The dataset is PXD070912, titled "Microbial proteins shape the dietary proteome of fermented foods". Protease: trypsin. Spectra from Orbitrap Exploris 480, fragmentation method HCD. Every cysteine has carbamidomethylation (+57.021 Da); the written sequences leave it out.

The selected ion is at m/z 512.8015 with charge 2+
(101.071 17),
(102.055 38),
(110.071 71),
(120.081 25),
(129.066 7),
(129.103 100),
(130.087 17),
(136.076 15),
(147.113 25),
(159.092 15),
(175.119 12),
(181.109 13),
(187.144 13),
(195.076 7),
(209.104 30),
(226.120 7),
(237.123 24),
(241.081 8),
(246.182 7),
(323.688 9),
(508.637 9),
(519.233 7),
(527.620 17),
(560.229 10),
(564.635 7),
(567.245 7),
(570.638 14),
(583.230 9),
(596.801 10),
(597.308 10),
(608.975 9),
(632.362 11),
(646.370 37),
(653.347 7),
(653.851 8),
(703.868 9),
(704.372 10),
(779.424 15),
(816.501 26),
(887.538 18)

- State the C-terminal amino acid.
  K = lysine.

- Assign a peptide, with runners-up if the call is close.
  1. HAGPVIGFVK (confidence 99%)

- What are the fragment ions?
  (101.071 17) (unknown),
(102.055 38) (unknown),
(110.071 71) (imm. H),
(120.081 25) (imm. F),
(129.066 7) (unknown),
(129.103 100) (y1-H2O),
(130.087 17) (y1-NH3),
(136.076 15) (unknown),
(147.113 25) (y1),
(159.092 15) (unknown),
(175.119 12) (unknown),
(181.109 13) (a2),
(187.144 13) (unknown),
(195.076 7) (unknown),
(209.104 30) (b2),
(226.120 7) (internal-AGP),
(237.123 24) (unknown),
(241.081 8) (unknown),
(246.182 7) (y2),
(323.688 9) (unknown),
(508.637 9) (unknown),
(519.233 7) (unknown),
(527.620 17) (unknown),
(560.229 10) (unknown),
(564.635 7) (unknown),
(567.245 7) (unknown),
(570.638 14) (unknown),
(583.230 9) (unknown),
(596.801 10) (unknown),
(597.308 10) (unknown),
(608.975 9) (unknown),
(632.362 11) (unknown),
(646.370 37) (unknown),
(653.347 7) (unknown),
(653.851 8) (unknown),
(703.868 9) (unknown),
(704.372 10) (unknown),
(779.424 15) (b8),
(816.501 26) (y8),
(887.538 18) (y9)

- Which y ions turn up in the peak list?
  y1, y2, y8 and y9.

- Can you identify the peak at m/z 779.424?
  Ion b8 is the peak at m/z 779.424: the first 8 residues (HAGPVIGF), charge 1+.